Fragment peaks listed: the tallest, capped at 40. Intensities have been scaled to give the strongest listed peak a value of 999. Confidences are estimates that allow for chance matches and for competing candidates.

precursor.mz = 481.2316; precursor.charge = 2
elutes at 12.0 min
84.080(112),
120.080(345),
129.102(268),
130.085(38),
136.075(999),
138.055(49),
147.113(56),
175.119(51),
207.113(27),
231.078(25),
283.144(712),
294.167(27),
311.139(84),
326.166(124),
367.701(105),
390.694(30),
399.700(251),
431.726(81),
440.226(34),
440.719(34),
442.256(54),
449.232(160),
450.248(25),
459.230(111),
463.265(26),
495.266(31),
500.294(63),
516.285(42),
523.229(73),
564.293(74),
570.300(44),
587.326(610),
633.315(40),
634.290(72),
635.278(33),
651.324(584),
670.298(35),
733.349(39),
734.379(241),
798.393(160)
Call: YFSNM(+15.99)RK
Posterior probability: 99%
Mods: oxidation on M5 | Formula: C42H64N12O12S | Calculated monoisotopic mass: 960.4487 Da | Precursor mass error: -0.1 ppm | Intensity explained: 82% | Backbone bonds with an ion: 5 of 6 | Order taken from the database: M5-R6
Fragment assignments:
84.080(112) <imm(K-NH3)>,
120.080(345) <imm(F)>,
129.102(268) <y1-H2O>,
130.085(38) <y1-NH3>,
136.075(999) <imm(Y)>,
138.055(49) <none>,
147.113(56) <y1>,
175.119(51) <none>,
207.113(27) <none>,
231.078(25) <none>,
283.144(712) <a2>,
294.167(27) <y5-CH4SO²⁺>,
311.139(84) <b2>,
326.166(124) <y5²⁺>,
367.701(105) <y6-CH4SO²⁺>,
390.694(30) <y6-H2O²⁺>,
399.700(251) <y6²⁺>,
431.726(81) <none>,
440.226(34) <none>,
440.719(34) <none>,
442.256(54) <none>,
449.232(160) <p-CH4SO²⁺>,
450.248(25) <y3>,
459.230(111) <none>,
463.265(26) <none>,
495.266(31) <none>,
500.294(63) <y4-CH4SO>,
516.285(42) <none>,
523.229(73) <none>,
564.293(74) <y4>,
570.300(44) <none>,
587.326(610) <y5-CH4SO>,
633.315(40) <y5-H2O>,
634.290(72) <none>,
635.278(33) <none>,
651.324(584) <y5>,
670.298(35) <none>,
733.349(39) <none>,
734.379(241) <none>,
798.393(160) <y6>

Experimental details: Organism of origin: Lathyrus oleraceus. Experimental condition: material: chloroplast membrane fraction; extract: sucrose gradient membrane fraction, in-gel tryptic digest. Protease for the digest: trypsin. The peptides were measured on Orbitrap Eclipse.